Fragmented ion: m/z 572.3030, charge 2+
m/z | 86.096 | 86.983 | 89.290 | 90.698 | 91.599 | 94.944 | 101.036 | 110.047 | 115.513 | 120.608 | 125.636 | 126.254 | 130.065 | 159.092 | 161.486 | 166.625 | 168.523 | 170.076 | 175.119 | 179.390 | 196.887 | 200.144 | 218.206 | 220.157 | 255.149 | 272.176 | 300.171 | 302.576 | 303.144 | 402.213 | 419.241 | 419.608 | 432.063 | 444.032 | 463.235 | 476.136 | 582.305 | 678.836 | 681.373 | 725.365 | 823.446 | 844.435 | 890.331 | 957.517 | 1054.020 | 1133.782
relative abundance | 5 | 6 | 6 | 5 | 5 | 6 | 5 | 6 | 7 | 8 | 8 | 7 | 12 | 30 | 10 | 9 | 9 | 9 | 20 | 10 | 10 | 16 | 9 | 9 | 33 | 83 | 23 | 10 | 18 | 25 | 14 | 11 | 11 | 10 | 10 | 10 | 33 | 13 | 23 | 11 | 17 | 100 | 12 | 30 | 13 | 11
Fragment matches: imm L/I 86.096; imm W 159.092; y(1)+ 175.119; a(2)+ 272.176; b(2)+ 300.171; y(3)-NH3+ 402.213; y(3)+ 419.241; b(3)+ 463.235; y(4)+ 582.305; y(5)+ 681.373; b(5)+ 725.365; y(6)+ 844.435; y(7)+ 957.517
First choice: WLYVYPFR (high)
PTMs: none
Molecular formula: C60H78N12O11
Monoisotopic mass: 1142.5913 Da
Mass error: +0.1 ppm
Bonds covered: 6 of 7
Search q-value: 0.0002
Peptide ends: one end was not made by the enzyme

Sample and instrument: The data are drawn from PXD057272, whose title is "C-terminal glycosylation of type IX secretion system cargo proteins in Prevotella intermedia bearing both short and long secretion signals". Sample origin: Prevotella intermedia ATCC 25611 = DSM 20706. Sample conditions: strain: ATCC 25611; medium: brain-heart infusion and tryptic soy broth with hemin, vitamin K and cysteine; time: 24 h growth. Protease used: trypsin. Mass spectrometer used: Orbitrap Fusion Lumos.